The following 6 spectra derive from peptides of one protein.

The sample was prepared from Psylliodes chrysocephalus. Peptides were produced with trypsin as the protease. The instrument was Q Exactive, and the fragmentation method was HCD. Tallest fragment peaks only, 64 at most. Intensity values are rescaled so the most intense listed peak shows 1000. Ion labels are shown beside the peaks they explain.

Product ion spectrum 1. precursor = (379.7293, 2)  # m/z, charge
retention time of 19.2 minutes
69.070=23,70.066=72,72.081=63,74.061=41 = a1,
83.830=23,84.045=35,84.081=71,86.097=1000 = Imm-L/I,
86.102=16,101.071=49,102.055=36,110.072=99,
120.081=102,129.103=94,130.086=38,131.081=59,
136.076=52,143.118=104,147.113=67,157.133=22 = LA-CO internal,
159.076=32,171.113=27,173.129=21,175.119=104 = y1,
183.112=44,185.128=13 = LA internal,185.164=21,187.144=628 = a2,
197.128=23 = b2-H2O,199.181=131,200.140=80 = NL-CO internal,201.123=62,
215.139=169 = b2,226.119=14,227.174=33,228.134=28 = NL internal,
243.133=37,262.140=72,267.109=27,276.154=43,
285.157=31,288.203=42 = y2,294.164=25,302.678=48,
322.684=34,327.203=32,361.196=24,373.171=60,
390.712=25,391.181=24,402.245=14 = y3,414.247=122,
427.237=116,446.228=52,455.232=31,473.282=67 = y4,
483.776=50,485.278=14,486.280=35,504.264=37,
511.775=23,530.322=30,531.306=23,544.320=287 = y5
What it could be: {"TLAANLR": "almost certain, 98%"}

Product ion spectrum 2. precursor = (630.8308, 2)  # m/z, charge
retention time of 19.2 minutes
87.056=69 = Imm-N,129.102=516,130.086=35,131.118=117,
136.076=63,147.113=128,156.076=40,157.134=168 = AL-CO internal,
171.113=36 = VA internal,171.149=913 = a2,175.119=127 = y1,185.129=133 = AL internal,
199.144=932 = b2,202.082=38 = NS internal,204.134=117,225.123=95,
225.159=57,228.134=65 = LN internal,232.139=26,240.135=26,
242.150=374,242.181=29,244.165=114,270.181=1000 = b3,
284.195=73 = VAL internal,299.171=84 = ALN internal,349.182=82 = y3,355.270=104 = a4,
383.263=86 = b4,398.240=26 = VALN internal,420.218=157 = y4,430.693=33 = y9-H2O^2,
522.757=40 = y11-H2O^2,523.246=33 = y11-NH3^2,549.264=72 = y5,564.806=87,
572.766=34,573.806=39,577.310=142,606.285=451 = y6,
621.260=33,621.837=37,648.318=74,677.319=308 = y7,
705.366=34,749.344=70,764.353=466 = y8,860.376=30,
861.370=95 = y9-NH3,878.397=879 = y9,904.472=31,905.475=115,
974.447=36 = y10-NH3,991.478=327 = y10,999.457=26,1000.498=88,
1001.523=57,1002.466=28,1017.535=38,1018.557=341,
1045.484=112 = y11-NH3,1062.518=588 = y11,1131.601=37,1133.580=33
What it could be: {"VVALNSAGEASSR": "almost certain, 99%"}

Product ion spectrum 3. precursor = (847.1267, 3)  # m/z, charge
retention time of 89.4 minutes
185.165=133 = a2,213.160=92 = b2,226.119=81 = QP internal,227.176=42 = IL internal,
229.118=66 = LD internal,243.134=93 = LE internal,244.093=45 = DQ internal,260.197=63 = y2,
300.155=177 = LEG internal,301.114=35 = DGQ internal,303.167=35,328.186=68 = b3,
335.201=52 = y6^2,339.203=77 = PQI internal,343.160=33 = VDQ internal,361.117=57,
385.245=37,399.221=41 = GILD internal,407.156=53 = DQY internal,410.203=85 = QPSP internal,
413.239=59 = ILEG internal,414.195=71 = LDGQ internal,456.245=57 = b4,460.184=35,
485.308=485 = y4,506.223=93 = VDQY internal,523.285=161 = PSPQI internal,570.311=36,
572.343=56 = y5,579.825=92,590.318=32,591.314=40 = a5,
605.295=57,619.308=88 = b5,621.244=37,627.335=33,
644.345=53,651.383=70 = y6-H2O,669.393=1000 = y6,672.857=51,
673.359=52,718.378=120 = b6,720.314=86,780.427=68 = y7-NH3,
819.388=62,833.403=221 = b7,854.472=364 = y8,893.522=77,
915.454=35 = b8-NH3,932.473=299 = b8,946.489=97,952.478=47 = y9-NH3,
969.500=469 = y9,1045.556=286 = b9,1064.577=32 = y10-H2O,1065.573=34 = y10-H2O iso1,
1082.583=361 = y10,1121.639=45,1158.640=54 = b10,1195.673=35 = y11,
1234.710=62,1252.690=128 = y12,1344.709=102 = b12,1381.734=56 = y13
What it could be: {"IVDQYVDVILEGILDGQPSPQIK": "almost certain, 99%"}

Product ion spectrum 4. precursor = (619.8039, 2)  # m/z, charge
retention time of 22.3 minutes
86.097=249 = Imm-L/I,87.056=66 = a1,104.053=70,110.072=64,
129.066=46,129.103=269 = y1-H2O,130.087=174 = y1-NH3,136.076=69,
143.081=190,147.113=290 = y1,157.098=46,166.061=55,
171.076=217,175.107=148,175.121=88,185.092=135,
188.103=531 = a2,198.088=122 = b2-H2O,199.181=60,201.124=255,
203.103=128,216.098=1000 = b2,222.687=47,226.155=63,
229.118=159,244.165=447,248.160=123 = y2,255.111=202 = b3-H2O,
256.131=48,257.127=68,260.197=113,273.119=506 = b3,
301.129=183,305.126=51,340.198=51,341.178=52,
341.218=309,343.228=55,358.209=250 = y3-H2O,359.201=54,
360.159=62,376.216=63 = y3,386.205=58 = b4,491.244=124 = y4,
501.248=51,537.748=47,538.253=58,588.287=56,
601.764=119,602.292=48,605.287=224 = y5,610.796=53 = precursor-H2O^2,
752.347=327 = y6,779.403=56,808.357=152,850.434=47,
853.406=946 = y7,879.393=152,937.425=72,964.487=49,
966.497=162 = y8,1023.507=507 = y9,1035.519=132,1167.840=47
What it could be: {"NTGITFNDQTK": "almost certain, 99%"}

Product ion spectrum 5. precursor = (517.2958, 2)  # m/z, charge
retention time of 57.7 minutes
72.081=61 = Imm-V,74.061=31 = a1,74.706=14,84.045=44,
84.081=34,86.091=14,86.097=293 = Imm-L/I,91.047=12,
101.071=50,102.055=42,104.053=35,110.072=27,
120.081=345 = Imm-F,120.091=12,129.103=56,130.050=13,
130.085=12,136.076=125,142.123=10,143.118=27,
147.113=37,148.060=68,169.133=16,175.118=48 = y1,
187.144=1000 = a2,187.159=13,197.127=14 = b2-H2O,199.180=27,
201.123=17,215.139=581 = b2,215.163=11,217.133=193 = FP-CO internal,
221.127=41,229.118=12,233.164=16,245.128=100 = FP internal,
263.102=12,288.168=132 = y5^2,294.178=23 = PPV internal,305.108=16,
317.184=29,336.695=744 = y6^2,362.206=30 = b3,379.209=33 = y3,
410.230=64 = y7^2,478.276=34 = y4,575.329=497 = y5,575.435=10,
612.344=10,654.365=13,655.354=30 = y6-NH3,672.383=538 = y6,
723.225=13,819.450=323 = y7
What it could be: {"TIFPPVFGR": "almost certain, 99%"}

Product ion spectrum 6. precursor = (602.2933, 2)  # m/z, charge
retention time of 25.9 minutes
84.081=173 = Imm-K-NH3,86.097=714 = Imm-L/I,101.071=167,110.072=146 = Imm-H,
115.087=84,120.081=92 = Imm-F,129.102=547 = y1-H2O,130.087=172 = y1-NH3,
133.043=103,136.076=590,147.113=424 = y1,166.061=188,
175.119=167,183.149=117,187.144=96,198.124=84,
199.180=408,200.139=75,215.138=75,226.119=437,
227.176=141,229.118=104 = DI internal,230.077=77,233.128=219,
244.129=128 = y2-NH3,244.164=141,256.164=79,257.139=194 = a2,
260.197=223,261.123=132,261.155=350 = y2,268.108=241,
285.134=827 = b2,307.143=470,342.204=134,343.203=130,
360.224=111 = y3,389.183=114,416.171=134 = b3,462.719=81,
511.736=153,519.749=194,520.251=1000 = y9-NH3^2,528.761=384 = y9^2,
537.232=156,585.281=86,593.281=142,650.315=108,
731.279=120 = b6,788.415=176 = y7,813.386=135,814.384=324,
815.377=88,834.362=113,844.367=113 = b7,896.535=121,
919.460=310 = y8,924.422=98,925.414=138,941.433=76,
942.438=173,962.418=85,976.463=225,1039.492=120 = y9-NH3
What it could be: {"FHMEADIVNK": "almost certain, 99%"}

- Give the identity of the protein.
  Ig-like domain-containing protein (PSYICH_LOCUS13317, A0A9P0D3B4).